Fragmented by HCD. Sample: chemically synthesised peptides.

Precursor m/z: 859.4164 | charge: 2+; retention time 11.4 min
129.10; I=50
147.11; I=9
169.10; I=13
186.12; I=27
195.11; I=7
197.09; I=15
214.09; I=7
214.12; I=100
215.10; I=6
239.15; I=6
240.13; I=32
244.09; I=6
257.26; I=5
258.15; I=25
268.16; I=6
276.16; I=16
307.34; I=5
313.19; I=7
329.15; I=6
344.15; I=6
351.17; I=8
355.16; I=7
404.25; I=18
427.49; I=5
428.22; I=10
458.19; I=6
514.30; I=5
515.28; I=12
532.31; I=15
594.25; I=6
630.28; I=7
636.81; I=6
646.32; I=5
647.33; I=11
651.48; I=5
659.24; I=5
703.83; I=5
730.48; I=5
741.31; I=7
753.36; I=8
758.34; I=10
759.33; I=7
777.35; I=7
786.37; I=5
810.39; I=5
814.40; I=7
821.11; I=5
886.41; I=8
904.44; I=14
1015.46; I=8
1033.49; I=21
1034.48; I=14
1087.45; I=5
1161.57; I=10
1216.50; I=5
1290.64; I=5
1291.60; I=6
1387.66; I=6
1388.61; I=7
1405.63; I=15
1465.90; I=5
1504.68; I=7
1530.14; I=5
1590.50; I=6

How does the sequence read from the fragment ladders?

Precursor: m/z 859.4164; charge: 2+; neutral mass: 1716.818 Da.

y ions: C-terminus first, starting mass water plus a proton (19.018):
y1 147.11: +128.09 = K
y2 276.16: +129.05 = E
y3 404.25: +128.09 = K
y4 532.31: +128.06 = Q
y5 647.33: +115.02 = D
y7 904.44: +257.11 = a gap consistent with A + W, or E + Q
y8 1033.49: +129.05 = E
y9 1161.57: +128.08 = K
y11 1405.63: +244.06 = a gap consistent with D + E
y12 1504.68: +99.05 = V
What is left from the last y ion to MH+: 213.15 = an open gap

b ladder as read from the N-terminus, with a proton (1.007) as the base:
b2 214.12: +213.11 = a gap consistent with G + R, or N + V
b3 313.19: +99.07 = V
b4 428.22: +115.03 = D
b 814.40: +386.18 = an open gap

Across the two ladders, b 428.22 to the complement of y 1161.57: 129.04 = E

That gives <213.11>VDEKE<257.11>DQKEK; these steps do not settle the rest.

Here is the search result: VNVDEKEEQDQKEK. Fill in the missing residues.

VN accounts for the 213.11 gap (calc. 213.111).
EQ accounts for the 257.11 gap (calc. 257.101).
Peptide mass: 1716.817 Da (calculated).

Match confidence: very high, 99%
Fragment matches:
- 214.12: b2
- 129.10: y1-H2O
- 186.12: a2
- 258.15: y2-H2O
- 1033.49: y8
- 404.25: y3
- 276.16: y2
- 197.09: b2-NH3
- 532.31: y4
- 1405.63: y11
- 904.44: y7
- 515.28: y4-NH3
- 647.33: y5
- 1161.57: y9
- 428.22: b4
- 147.11: y1
- 886.41: y7-H2O
- 1015.46: y8-H2O
- 1504.68: y12
- 313.19: b3
- 1388.61: y11-NH3
- 814.40: b7
- 777.35: b13-H2O^2+
- 458.19: int NVDE
- 329.15: int NVD
- 1387.66: y11-H2O
- 244.09: int QD
- 215.10: int VD
- 344.15: int VDE
- 636.81: y10-H2O^2+
- 514.30: y4-H2O
- 1290.64: y10
- 786.37: b13^2+